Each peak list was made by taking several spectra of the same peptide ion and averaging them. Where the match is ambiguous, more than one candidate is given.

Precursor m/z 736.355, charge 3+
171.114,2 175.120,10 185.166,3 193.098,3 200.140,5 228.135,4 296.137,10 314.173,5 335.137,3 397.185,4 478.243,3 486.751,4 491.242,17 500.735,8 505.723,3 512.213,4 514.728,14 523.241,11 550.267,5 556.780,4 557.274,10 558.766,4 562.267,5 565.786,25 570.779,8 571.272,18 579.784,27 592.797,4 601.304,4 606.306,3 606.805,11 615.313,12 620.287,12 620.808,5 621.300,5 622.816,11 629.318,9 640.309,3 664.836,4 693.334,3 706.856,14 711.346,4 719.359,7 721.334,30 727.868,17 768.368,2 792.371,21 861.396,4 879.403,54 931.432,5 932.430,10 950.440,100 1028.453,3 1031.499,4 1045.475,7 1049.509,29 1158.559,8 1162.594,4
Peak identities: 950.440 (y9), 879.403 (y8), 721.334 (y6), 1049.509 (y10), 579.784 (b11++), 792.371 (y7), 571.272 (b11-NH3++), 491.242 (y4), 514.728 (b10-NH3++), 620.287 (y5), 523.241 (b10++), 932.430 (y9-H2O), 296.137 (b3), 175.120 (y1), 629.318 (b12++), 1158.559 (b11), 570.779 (b11-H2O++), 1045.475 (b10), 621.300 (b12-NH3++ isotope), 620.808 (b12-NH3++), 200.140 (internal KA), 931.432 (b9), 512.213 (b5), 711.346 (b7), 664.836 (b13++), 1162.594 (y11), 228.135 (internal NL), 397.185 (b4), 861.396 (y8-H2O), 1031.499 (y10-H2O), 640.309 (b6), 1028.453 (b10-NH3), 693.334 (b7-H2O), 335.137 (internal GYN), 171.114 (internal VA), 768.368 (b8)
Peptide call: TGHTDKAGYNLVASATEGQMR
Chance of being right: 0.99
Modifications: none; Cleavages seen: 16 of 20; Order not shown by the fragments: T1-H3, G18-M20

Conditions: The sample under study is from Escherichia coli. The spectra were recorded with HCD fragmentation.